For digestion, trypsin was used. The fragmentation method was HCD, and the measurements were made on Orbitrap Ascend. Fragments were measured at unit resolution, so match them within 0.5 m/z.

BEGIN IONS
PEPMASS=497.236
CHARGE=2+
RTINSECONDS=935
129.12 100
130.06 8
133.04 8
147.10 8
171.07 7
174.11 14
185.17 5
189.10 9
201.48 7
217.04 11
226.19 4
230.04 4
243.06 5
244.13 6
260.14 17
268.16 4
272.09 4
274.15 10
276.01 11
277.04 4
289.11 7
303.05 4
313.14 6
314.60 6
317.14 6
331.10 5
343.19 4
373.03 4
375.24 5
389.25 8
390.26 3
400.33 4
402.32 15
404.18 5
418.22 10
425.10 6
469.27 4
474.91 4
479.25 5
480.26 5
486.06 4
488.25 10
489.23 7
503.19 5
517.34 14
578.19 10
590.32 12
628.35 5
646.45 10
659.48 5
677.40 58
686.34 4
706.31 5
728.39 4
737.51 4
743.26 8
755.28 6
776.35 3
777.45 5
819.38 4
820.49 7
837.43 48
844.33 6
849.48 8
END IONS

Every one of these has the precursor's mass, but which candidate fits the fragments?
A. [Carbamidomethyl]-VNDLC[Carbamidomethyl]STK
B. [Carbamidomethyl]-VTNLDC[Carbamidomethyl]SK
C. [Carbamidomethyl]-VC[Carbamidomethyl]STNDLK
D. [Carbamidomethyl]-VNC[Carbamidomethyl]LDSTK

Answer C: [Carbamidomethyl]-VC[Carbamidomethyl]STNDLK.

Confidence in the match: fairly confident, 85%
Fragment ions: a1 = 129.12, y1 = 147.10, y2 = 260.14, a2 = 289.11, b2 = 317.14, y3 = 375.24, b3 = 404.18, precursor-H2O^2+ = 488.25, y5 = 590.32, y6 = 677.40, a6 = 706.31, y7 = 837.43